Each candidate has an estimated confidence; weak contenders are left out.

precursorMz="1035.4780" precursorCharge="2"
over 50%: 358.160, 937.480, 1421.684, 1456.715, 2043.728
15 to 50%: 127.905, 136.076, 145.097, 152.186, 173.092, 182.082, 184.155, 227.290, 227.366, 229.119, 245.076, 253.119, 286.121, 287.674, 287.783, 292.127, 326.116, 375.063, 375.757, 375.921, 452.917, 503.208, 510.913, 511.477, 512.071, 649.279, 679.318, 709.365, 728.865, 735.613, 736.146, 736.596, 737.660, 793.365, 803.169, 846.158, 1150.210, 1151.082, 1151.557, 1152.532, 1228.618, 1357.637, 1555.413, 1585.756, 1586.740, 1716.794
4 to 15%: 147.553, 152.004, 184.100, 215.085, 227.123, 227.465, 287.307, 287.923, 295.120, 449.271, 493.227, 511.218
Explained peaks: 182.08 (y1), 253.12 (y2), 1421.68 (y13), 245.08 (b2), 358.16 (b3), 649.28 (b5), 1228.62 (b11), 1357.64 (b12), 679.32 (b12++), 1456.72 (b13), 728.87 (b13++), 1585.76 (b14), 793.37 (b14++), 1716.79 (b15), 503.21 (b4-H2O), 136.08 (imm Y)
Peptide call: EDIYQPRAPSAEVEMTAY
Probability: 99%
Other candidates: n/a
Elemental formula: C90H136N22O32S; Theoretical neutral mass: 2068.9412 Da; Mass error: +0.1 ppm; Explained intensity: 36%; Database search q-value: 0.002; Protein: Alpha-2-macroglobulin (A2M, Q7SIH1); Precursor neutral mass: 2068.941 Da; Order not shown by the fragments: E1-D2, Y4-Q5, P6-A11

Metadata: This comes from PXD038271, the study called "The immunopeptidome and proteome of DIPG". The material is from Homo sapiens. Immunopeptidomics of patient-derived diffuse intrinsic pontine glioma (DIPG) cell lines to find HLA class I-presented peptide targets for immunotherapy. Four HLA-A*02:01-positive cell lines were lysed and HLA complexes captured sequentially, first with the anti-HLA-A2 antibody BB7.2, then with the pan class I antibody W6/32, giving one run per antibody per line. Enzyme field: none; sample not digested.